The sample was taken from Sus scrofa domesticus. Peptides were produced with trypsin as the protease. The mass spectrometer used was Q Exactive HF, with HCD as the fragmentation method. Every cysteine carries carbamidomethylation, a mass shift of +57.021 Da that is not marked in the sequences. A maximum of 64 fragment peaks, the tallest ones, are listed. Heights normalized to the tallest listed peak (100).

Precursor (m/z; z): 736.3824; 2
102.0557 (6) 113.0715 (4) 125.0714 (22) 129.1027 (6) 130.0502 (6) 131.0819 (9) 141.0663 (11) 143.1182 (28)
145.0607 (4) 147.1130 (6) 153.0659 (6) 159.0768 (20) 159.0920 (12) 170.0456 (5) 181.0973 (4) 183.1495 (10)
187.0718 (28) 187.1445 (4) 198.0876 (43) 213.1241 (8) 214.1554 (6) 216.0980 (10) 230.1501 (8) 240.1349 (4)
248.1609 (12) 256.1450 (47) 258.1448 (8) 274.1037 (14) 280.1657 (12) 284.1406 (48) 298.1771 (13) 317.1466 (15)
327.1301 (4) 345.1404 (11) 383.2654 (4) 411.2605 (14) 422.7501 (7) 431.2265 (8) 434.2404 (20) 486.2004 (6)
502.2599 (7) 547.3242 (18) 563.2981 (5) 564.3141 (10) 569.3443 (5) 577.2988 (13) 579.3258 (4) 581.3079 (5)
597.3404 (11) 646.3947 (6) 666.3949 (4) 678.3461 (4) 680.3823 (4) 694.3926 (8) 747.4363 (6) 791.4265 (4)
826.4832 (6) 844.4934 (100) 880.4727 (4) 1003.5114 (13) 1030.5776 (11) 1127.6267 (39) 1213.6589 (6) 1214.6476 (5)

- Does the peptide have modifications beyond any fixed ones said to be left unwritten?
  The answer is no.

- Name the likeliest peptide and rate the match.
  * ASGEPWPTVLWTK	secure, 99%

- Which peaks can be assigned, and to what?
  imm(E) = 102.0557; y1-H2O = 129.1027; a2 = 131.0819; b2-H2O = 141.0663; int(SG) = 145.0607; y1 = 147.1130; b2 = 159.0768; imm(W) = 159.0920; int(GE) = 187.0718; b3-H2O = 198.0876; b3 = 216.0980; y2-H2O = 230.1501; y2 = 248.1609; int(PW-CO) = 256.1450; int(SGE) = 274.1037; int(PTV-H2O) = 280.1657; int(PW) = 284.1406; int(PTV) = 298.1771; a4 = 317.1466; b4-H2O = 327.1301; b4 = 345.1404; int(PTVL) = 411.2605; y7^2 = 422.7501; y3 = 434.2404; y4 = 547.3242; y9^2 = 564.3141; int(PWPTV) = 581.3079; int(PTVLW) = 597.3404; y5 = 646.3947; int(PWPTVL) = 694.3926; y6 = 747.4363; y7-H2O = 826.4832; y7 = 844.4934; y8 = 1030.5776; y9 = 1127.6267